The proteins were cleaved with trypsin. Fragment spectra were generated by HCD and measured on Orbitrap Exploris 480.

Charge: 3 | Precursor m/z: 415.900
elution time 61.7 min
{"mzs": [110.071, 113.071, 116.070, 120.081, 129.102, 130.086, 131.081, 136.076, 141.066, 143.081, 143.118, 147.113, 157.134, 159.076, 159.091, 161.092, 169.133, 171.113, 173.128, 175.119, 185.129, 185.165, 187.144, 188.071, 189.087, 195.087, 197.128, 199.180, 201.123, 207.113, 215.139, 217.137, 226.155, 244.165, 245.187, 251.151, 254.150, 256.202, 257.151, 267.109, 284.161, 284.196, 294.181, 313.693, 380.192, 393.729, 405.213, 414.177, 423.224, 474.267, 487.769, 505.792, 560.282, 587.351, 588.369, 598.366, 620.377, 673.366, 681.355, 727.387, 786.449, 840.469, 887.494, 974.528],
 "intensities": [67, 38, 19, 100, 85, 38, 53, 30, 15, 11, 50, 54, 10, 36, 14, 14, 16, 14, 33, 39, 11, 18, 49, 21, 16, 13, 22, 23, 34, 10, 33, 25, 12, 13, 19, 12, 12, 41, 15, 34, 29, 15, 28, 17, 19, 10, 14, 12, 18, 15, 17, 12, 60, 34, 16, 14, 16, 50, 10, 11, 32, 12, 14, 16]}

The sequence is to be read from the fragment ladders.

At charge 3+, a precursor m/z of 415.900 gives a neutral mass of 1244.678 Da.

Reading the y ions from the C-terminus, with water plus a proton (19.018) as the start:
y1 147.113: +128.095 = K
y2 294.181: +147.068 = F
y3 423.224: +129.043 = E
y4 560.282: +137.058 = H
y5 673.366: +113.084 = L/I
y6 786.449: +113.083 = L/I
y7 887.494: +101.045 = T
y8 974.528: +87.034 = S
Gap from the last y ion to MH+: 271.16 = residues left unassigned

Partial sequence: <gap 271.16>STLLHEFK. Leu and Ile weigh the same, so both are written L.

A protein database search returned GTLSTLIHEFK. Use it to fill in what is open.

GTL accounts for the 271.16 gap (calc. 271.153).
Peptide mass: 1244.676 Da (calculated).

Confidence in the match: secure
Peak assignments:
m/z 147.113: y1
m/z 294.181: y2
m/z 423.224: y3
m/z 560.282: y4
m/z 673.366: y5
m/z 786.449: y6
m/z 393.729: y6(2+)
m/z 887.494: y7
m/z 974.528: y8
m/z 487.769: y8(2+)
m/z 159.076: b2
m/z 129.102: y1-H2O
m/z 130.086: y1-NH3
m/z 405.213: y3-H2O
m/z 141.066: b2-H2O
m/z 254.150: b3-H2O
m/z 131.081: a2
m/z 244.165: a3
m/z 380.192: int. IHE
m/z 414.177: int. HEF
m/z 110.071: imm(H)
m/z 120.081: imm(F)